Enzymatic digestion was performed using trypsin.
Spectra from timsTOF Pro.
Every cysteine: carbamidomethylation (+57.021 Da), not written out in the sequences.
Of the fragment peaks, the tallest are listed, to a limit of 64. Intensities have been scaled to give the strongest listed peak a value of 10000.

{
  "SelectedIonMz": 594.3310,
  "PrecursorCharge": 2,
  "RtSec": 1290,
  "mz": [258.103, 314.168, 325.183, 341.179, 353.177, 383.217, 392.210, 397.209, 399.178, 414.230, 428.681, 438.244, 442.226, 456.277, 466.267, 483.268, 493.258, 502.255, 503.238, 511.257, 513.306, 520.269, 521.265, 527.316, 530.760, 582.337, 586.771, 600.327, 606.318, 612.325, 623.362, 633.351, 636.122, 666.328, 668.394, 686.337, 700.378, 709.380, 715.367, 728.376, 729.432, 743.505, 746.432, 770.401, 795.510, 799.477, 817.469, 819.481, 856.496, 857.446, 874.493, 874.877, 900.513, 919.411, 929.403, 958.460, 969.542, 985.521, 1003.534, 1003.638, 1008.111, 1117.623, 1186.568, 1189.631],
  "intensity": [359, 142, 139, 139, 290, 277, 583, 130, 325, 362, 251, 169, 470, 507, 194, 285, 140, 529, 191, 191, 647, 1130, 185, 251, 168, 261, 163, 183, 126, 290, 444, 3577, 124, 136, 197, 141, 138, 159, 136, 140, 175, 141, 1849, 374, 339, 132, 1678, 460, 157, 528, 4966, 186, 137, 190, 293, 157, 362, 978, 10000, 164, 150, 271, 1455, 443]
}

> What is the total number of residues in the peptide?
Peptide length = 12 residues.

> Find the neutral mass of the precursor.
1186.647 Da, found by subtracting 1.00728 from the m/z and multiplying the difference by 2.

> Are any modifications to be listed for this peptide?
No modification to report.

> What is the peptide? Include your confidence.
AIEGAILQSASK
Estimated probability: 0.99
Other possibilities: none

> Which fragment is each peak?
y(4) 392.210
y(5) 520.269
y(6) 633.351
y(7) 746.432
y(8) 817.469
y(9) 874.493
y(10) 1003.534
b(3) 314.168
b(5) 442.226
b(7) 668.394
y(5)-H2O 502.255
y(5)-NH3 503.238
y(10)-H2O 985.521
b(4)-H2O 353.177
a(5) 414.230

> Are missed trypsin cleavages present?
Zero.

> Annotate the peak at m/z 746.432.
m/z 746.432 is labelled y(7), which refers to the last 7 residues (ILQSASK), charge 1+.

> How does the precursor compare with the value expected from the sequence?
The calculated value is m/z 594.3352, and the resulting error is -7.0 ppm.